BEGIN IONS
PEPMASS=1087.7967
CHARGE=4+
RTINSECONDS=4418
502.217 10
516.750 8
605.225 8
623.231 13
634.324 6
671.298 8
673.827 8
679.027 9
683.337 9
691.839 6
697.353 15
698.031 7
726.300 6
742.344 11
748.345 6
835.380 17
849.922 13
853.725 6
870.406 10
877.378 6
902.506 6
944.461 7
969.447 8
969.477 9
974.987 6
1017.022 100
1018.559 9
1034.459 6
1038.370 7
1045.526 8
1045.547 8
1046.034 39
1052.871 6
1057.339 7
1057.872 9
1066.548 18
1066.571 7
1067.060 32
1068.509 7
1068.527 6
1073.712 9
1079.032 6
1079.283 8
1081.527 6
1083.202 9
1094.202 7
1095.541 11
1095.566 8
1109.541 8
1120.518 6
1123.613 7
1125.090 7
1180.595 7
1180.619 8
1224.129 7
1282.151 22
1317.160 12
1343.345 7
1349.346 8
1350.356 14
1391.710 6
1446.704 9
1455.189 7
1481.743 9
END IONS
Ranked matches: {"[+57.0215]-GSTPEAAAQVVQWVSFADSDIVPPASTWVFPTLGIMHHNK": "35%"}
Ion assignments:
| m/z | ion |
|---|---|
| 671.30 | b7 |
| 742.34 | b8 |
| 870.41 | b9 |
| 969.48 | b10 |
| 1017.02 | y18++ |
| 1066.55 | y19++ |
| 1068.53 | b11 |
| 1094.20 | y29+++ |
| 1180.62 | y21++ |
| 1224.13 | y22++ |
| 1317.16 | y24++ |
| 1349.35 | y37+++ |
| 1481.74 | b14 |

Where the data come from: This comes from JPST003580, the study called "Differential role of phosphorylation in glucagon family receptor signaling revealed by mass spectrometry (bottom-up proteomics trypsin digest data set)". Sample organism: Homo sapiens. Conditions of this sample: strain: FreeStyle 293-F; material: cells; treatment: GIP (1-42); dose: 1 µM; time: 10 min. The proteins underwent trypsin digestion.